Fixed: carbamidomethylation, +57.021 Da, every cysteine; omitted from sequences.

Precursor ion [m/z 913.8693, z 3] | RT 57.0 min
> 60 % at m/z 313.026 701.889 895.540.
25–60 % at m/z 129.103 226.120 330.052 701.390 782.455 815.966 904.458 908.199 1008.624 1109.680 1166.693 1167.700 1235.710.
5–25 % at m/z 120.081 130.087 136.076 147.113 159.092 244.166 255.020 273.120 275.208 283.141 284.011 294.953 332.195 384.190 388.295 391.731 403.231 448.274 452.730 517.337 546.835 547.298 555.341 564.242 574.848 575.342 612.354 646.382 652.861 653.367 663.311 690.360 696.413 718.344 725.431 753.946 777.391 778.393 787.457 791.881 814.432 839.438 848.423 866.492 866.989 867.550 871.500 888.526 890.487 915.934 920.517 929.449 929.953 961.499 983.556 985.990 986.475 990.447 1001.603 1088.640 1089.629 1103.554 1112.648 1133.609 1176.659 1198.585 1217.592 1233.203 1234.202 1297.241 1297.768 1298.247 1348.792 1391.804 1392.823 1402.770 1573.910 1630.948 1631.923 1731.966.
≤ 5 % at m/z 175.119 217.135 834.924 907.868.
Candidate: RIVENLGILTGPQLFSLNKEELKK (near certain)
Mods: none; Formula: C124H211N33O36; Monoisotopic mass: 2738.5695 Da; Cleavages seen: 18 of 23; Species: Homo sapiens
Peak annotations:
120.081  imm(F)
129.103  y1-H2O
130.087  y1-NH3
147.113  y1
226.120  PQ internal
275.208  y2
283.141  GPQ internal
384.190  TGPQ internal
388.295  y3
391.731  b7^2
448.274  b8^2
517.337  y4
546.835  b10-NH3^2
555.341  b10^2
574.848  b11-H2O^2
575.342  b11-NH3^2
612.354  b5
646.382  y5
696.413  b13^2
725.431  b6
782.455  b7
787.457  y13^2
815.966  y14^2
866.492  y15^2
866.989  y15^2+i
867.550  a8
871.500  y7-NH3
888.526  y7
895.540  b8
907.868  precursor-H2O^3
908.199  precursor-NH3^3
983.556  b18^2
1001.603  y8
1008.624  b9
1088.640  y9
1109.680  b10
1112.648  y20-H2O^2
1166.693  b11
1167.700  b11+i
1176.659  b21^2
1233.203  b22^2
1235.710  y10
1297.241  b23^2
1348.792  y11
1391.804  b13
1573.910  y13
1630.948  y14
1731.966  y15

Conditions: Organism of origin: Homo sapiens. Tandem mass spectra were obtained by HCD.